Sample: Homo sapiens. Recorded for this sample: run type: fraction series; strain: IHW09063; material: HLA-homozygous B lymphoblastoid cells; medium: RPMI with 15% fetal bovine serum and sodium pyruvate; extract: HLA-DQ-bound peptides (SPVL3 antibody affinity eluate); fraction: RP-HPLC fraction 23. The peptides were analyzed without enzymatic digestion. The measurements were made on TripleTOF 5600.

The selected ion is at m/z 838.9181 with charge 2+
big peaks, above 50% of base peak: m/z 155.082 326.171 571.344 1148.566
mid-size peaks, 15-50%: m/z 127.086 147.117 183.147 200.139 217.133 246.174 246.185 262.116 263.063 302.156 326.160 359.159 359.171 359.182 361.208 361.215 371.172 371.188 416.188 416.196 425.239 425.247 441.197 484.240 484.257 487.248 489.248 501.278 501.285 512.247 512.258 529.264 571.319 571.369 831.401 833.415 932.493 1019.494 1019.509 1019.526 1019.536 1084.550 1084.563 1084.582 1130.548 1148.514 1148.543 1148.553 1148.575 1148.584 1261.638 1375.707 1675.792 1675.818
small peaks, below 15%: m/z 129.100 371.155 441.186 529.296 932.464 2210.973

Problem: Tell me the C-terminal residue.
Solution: K = lysine.

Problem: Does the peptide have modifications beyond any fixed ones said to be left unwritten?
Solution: Yes (oxidation on M9).

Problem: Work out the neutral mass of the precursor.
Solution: 1675.822 Da; that is (m/z − 1.00728) times 2.

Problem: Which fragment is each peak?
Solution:
y5 571.344
int(DPI) 326.171
b2 155.082
y10 1148.553
a2 127.086
y3 361.208
y7 833.415
b5-NH3 512.247
y9 1019.509
y10-CH4SO 1084.550
y2 246.185
int(PFN) 359.171
b5 529.264
b4 416.196
b3 302.156
int(PIDV) 425.239
int(DPID) 441.197
y10-H2O 1130.548
y11 1261.638
a5 501.285
y1 147.117
y12 1375.707
y1-H2O 129.100
y8 932.464

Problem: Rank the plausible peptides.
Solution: GPFNIESVM[+15.9949]DPIDVK
Probability correct: 99%
Close rivals: n/a

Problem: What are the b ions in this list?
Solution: b2, b3, b4 and b5.